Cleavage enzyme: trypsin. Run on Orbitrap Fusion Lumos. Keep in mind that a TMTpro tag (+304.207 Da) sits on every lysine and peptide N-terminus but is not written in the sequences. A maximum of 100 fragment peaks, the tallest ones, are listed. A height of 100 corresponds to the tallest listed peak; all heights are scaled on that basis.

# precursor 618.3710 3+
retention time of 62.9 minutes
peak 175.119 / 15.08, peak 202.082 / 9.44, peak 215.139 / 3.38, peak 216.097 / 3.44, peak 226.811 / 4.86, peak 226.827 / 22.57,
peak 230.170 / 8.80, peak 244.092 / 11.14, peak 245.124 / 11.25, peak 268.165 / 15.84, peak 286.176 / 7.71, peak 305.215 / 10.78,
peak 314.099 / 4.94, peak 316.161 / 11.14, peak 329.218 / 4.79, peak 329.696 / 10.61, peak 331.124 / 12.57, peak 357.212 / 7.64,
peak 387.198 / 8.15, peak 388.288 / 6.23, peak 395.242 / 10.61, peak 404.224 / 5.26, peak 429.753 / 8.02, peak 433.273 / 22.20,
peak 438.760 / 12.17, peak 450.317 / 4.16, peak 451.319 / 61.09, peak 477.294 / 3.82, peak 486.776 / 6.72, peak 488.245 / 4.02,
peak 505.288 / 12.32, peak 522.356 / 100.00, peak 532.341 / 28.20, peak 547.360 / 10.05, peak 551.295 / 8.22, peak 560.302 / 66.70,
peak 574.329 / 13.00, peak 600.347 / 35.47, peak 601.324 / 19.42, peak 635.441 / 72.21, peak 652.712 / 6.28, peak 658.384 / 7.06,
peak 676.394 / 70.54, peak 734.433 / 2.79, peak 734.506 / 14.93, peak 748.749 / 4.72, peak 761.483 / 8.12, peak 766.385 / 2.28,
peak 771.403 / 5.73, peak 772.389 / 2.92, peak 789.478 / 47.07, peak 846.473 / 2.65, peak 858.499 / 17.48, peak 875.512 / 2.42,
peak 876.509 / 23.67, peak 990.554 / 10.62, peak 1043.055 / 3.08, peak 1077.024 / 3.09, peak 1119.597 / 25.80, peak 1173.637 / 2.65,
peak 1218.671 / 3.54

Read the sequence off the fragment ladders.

The precursor's neutral mass is 1852.091 Da, given m/z 618.3710 and charge 3+.

From the C-terminus, the y series, with water plus one proton (19.018) as its origin:
y1 451.319: +432.301 = K(+304.21)
y2 522.356: +71.037 = A
y3 635.441: +113.085 = L/I
y4 734.506: +99.065 = V
What is left from the last y ion to MH+: 1118.59 = a gap (residues unknown)

b-ion ladder, read starting at the N-terminus, from a single proton (1.007):
b1 433.273: +432.266 = Q with the terminal +304.21
b2 532.341: +99.068 = V
b4 676.394: +144.053 = a gap (could be G + S, in either order)
b5 789.478: +113.084 = L/I
b6 876.509: +87.031 = S
b7 990.554: +114.045 = N
b8 1119.597: +129.043 = E
b9 1218.671: +99.074 = V
Taking water and the last b ion from MH+ leaves 616.42 = a gap (residues unknown)

These singly charged ions give only part of the sequence: QV<gap 144.053>LSNEVLAK. L = Leu or Ile.

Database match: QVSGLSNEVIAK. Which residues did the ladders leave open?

Gap 144.053 -> SG (144.053)
Whole peptide: calculated 1852.092 Da, measured 1852.091.

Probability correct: 99%
Peak identities:
internal-SN 202.082
internal-NE-CO 216.097
internal-NE 244.092
intact tag 305.215
internal-SNE 331.124
internal-VSGL 357.212
b1 433.273
y1 451.319
y2 522.356
b2 532.341
y3 635.441
b4-H2O 658.384
b4 676.394
y4 734.506
a5 761.483
b5 789.478
b6-H2O 858.499
b6 876.509
b7 990.554
b8 1119.597
b9 1218.671